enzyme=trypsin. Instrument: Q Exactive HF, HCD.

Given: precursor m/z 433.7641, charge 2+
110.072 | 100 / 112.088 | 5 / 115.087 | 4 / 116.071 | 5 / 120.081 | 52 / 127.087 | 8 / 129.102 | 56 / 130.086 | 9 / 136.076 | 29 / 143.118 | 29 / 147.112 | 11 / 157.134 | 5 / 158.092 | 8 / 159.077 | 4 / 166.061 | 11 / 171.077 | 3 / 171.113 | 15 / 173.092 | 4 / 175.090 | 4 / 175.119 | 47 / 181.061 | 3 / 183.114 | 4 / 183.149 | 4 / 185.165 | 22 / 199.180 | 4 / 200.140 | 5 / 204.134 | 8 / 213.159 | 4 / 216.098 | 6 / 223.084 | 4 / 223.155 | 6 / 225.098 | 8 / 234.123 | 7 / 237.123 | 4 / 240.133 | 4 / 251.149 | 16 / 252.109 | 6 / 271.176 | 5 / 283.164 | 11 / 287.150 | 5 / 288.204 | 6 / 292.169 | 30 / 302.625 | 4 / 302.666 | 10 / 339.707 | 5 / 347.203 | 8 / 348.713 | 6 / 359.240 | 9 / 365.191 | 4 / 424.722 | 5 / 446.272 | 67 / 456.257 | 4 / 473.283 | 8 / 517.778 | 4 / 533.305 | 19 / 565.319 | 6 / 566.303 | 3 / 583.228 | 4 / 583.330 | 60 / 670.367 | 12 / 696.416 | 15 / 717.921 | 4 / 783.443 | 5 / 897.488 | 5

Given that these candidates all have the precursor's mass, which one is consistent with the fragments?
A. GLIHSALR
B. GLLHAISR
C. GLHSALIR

A (GLIHSALR). Matched b and y ion counts: 9 for A, 7 for B and 5 for C.

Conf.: high, 99%
Marked peaks: 110.072 [immonium H], 112.088 [immonium R-NH3], 143.118 [a2], 158.092 [y1-NH3], 159.077 [int(SA)], 171.113 [b2], 175.119 [y1], 223.155 [int(IH-CO)], 225.098 [int(HS)], 251.149 [int(IH)], 271.176 [y2-NH3], 283.164 [y5-H2O 2+], 288.204 [y2], 292.169 [y5 2+], 339.707 [y6-H2O 2+], 348.713 [y6 2+], 359.240 [y3], 446.272 [y4], 565.319 [y5-H2O], 566.303 [y5-NH3], 583.330 [y5], 696.416 [y6]